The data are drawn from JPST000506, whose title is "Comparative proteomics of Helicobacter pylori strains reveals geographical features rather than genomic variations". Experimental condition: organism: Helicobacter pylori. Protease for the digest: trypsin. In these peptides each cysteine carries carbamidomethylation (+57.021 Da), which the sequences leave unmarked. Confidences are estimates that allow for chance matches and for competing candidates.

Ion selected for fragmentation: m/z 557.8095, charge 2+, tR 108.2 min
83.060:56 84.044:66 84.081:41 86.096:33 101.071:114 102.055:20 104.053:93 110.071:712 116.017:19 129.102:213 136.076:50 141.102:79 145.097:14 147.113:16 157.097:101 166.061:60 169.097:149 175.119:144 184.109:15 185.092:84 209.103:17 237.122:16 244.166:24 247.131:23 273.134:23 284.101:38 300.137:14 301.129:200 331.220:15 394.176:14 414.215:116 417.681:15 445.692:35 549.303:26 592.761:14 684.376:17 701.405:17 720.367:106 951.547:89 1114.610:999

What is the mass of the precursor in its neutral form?
1113.604 Da, found by subtracting 1.00728 from the m/z and multiplying the difference by 2.

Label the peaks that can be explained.
175.119 -> y1+, 331.220 -> y2+, 701.405 -> y6+, 951.547 -> y8+, 301.129 -> b2+, 414.215 -> b3+, 684.376 -> y6-NH3+, 273.134 -> a2+, 1114.610 -> prec+, 84.044 -> imm. E-H2O, 86.096 -> imm. L/I, 102.055 -> imm. E, 110.071 -> imm. H, 136.076 -> imm. Y

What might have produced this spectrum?
  YHLIAGERR 0.99

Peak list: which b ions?
b2 and b3.

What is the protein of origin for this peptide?
Probable chromosome-partitioning protein ParB (parB, O25758, Helicobacter pylori), residues 82 to 90.

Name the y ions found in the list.
y1, y2, y6 and y8.